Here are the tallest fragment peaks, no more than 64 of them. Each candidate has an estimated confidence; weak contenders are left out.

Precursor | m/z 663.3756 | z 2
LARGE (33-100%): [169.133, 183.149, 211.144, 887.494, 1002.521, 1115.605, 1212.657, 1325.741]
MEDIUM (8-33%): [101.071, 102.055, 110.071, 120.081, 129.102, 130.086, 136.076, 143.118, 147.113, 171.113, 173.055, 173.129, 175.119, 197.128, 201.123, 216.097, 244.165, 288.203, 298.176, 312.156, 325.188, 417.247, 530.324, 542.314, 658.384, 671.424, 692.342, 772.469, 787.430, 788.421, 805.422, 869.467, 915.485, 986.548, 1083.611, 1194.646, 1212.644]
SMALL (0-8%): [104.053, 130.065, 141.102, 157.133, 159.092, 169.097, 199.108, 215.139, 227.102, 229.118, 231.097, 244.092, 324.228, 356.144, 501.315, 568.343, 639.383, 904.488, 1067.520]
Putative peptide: LPLSQEQIELR
Estimated confidence: firm, 99%
Close rivals: nothing close
Elemental formula: C58H100N16O19
Calculated mass: 1324.7351 Da
Precursor mass error: +1.2 ppm
Intensity explained: 53%
Backbone bonds with an ion: 9 of 10
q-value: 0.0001
Protein match: Methylcrotonoyl-CoA carboxylase subunit alpha, mitochondrial (mccc1, A0A0R4IH35)
Location: 355-365
Explained peaks: {"101.071": "imm(Q)", "102.055": "imm(E)", "173.129": "internal-LS-CO", "175.119": "y1", "183.149": "a2", "201.123": "internal-LS", "211.144": "b2", "216.097": "internal-SQ", "288.203": "y2", "298.176": "internal-PLS", "324.228": "b3", "417.247": "y3", "658.384": "y5", "787.430": "y6", "915.485": "y7", "1002.521": "y8", "1115.605": "y9", "1194.646": "y10-H2O", "1212.657": "y10", "1325.741": "precursor"}

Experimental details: The sample analysed here came from Danio rerio. Conditions of this sample: material: larval heads. The protein sample was treated with trypsin for digestion. MS/MS acquired on Q Exactive. Fragment m/z values are singly charged equivalents where a charge could be assigned, and as recorded otherwise.